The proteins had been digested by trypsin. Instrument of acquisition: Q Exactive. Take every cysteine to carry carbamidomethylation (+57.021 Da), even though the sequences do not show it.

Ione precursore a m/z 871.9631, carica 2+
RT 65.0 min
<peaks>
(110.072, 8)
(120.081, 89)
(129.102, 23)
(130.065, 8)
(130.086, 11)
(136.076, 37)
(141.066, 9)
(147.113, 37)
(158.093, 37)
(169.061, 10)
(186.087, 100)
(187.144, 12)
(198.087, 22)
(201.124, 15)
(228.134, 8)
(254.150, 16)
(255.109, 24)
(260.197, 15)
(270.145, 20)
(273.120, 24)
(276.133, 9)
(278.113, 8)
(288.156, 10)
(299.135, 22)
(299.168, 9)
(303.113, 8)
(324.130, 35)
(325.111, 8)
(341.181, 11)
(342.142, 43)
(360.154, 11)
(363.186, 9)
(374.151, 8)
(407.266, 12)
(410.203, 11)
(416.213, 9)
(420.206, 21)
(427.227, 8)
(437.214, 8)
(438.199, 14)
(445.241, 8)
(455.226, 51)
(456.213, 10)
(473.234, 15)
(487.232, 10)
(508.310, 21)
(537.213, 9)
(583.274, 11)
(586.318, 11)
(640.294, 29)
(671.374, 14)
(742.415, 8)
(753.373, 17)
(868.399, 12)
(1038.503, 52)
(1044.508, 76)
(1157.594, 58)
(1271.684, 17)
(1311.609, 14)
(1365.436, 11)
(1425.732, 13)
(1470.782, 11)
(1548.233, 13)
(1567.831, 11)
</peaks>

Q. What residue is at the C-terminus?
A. Lysine (K)

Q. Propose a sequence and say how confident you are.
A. {"NASSLIIGGGMAYTFLK": "confident, 99%"}

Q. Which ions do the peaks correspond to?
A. 147.113: y1 +K, 260.197: y2 +L, 407.266: y3 +F, 508.310: y4 +T, 671.374: y5 +Y, 742.415: y6 +A, 1044.508: y10, 1157.594: y11 +I, 1470.782: y14 +SLI, 186.087: b2 +NA, 273.120: b3 +S, 360.154: b4 +S, 473.234: b5 +L, 586.318: b6 +I, 129.102: y1-H2O, 130.086: y1-NH3, 169.061: b2-NH3, 255.109: b3-H2O, 342.142: b4-H2O, 455.226: b5-H2O, 456.213: b5-NH3, 158.093: a2, 445.241: a5, 201.124: int. SL, 228.134: int. IGG, 270.145: int. SSL-H2O, 288.156: int. SSL, 303.113: int. GGGM, 120.081: Imm-F, 136.076: Imm-Y
Further peaks fit a co-eluting peptide: GSATLSWGIDLGYGTDK/2 at m/z 870.93, with 363.186: y3, 420.206: y4, 583.274: y5, 640.294: y6, 753.373: y7, 868.399: y8, 1038.503: y10